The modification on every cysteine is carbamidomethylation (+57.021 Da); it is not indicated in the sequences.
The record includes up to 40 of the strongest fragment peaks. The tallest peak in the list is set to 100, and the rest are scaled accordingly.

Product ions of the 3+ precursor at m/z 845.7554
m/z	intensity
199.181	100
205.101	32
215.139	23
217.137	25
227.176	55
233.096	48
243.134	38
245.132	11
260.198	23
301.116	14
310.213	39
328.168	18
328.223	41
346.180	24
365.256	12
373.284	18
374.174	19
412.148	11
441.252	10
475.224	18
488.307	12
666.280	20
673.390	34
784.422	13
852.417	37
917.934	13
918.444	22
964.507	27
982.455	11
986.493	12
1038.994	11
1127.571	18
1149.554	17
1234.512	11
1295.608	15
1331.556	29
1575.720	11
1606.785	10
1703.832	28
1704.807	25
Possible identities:
  LLTMIEMPTGGELYYQGQDLLK plus a sodium ion in place of a proton (+21.982 Da), site not determined: high, 90%
Interpreted peaks:
a2	199.181
b2	227.176
internal-TM	233.096
b3	328.223
b3-H2O	310.213
internal-IE	243.134
y15(2+)	852.417
y6	673.390
internal-TM-CO	205.101
y15	1703.832
y8	964.507
internal-MI-CO	217.137
internal-LTM	346.180
internal-LT	215.139
y2	260.198
internal-MIE	374.174
y3	373.284
y9	1127.571
internal-LTM-H2O	328.168
internal-TMIE	475.224
b12	1295.608
internal-GQD	301.116
y7-NH3	784.422
y16(2+)	917.934
y4	488.307
y17(2+)	982.455
y18(2+)	1038.994
internal-MI	245.132
b4-H2O	441.252
y14	1606.785

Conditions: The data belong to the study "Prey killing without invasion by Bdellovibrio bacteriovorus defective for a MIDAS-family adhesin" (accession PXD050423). Conditions of this sample: organism: Escherichia coli prey with Bdellovibrio bacteriovorus predator; strain: B. bacteriovorus HD100 Δbd0875 on E. coli S17-1; material: empty bdelloplasts enriched by Percoll gradient; genotype: predator deletion of bd0875 (MIDAS adhesin). Digested with trypsin. Note that the data were acquired on Q Exactive with HCD fragmentation.